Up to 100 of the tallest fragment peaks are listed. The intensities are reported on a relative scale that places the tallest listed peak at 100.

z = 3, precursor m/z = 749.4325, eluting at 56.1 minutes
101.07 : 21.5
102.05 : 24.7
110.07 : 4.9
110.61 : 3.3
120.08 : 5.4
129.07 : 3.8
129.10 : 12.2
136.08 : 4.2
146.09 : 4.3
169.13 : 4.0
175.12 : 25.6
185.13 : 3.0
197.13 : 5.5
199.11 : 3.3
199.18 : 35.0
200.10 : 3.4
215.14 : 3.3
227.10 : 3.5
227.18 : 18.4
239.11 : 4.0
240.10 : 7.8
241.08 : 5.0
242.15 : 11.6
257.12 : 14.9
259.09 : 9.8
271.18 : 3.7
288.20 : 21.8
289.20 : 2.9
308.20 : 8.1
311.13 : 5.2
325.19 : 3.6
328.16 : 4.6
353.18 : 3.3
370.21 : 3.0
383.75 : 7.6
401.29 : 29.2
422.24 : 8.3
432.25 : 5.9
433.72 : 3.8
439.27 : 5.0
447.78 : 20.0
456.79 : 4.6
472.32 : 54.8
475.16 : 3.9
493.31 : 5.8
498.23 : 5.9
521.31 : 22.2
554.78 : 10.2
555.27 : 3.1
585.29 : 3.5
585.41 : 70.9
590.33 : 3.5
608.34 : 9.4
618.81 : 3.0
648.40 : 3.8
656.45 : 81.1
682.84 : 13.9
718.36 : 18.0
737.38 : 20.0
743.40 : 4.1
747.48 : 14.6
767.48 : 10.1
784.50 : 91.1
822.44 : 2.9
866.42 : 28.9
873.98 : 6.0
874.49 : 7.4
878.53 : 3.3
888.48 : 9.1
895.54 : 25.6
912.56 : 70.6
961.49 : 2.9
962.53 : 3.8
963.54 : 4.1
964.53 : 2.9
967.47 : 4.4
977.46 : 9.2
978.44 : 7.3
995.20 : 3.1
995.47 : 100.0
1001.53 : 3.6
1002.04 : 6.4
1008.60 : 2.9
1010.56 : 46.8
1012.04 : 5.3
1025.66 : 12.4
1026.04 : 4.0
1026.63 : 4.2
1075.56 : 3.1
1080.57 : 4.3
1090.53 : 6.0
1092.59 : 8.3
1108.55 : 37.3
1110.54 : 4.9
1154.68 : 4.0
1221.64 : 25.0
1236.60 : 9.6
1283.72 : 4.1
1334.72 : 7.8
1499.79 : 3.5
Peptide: LLPPLNVSEEEIQQALAIIR
Match confidence: 99%
Other contenders: n/a
Theoretical neutral mass: 2245.2682 Da
Cleavages seen: 14 of 19
Protein: Acetylornithine and succinylornithine aminotransferase (Amuc_0872, B2UQH0)
Location: 391-410
Order not shown by the fragments: P3-N6, S8-E9
Annotation: 175.12 = y1, 288.20 = y2, 401.29 = y3, 472.32 = y4, 585.41 = y5, 656.45 = y6, 784.50 = y7, 912.56 = y8, 456.79 = y8++, 1025.66 = y9, 1154.68 = y10, 1283.72 = y11, 1499.79 = y13, 1010.56 = y18++, 227.18 = b2, 648.40 = b6, 747.48 = b7, 963.54 = b9, 1092.59 = b10, 1221.64 = b11, 1334.72 = b12, 271.18 = y2-NH3, 767.48 = y7-NH3, 895.54 = y8-NH3, 1002.04 = y18-NH3++, 1075.56 = b10-NH3, 199.18 = a2, 185.13 = internal AL, 200.10 = internal QA, 241.08 = internal EE-H2O, 242.15 = internal IQ, 257.12 = internal QQ, 259.09 = internal EE, 308.20 = internal LPP, 325.19 = internal PLN, 328.16 = internal QQA, 370.21 = internal IQQ, 422.24 = internal PPLN, 475.16 = internal SEEE, 521.31 = internal PPLNV, 608.34 = internal PPLNVS, 101.07 = imm. Q, 102.05 = imm. E

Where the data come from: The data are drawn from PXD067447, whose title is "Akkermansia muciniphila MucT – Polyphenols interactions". This sample is of Akkermansia muciniphila ATCC BAA-835 origin. Recorded for this sample: strain: MucT (ATCC BAA-835); material: cells; medium: basal medium; treatment: vehicle control; time: 21 h. The digest was prepared with trypsin. Acquisition: HCD on Orbitrap Exploris 480.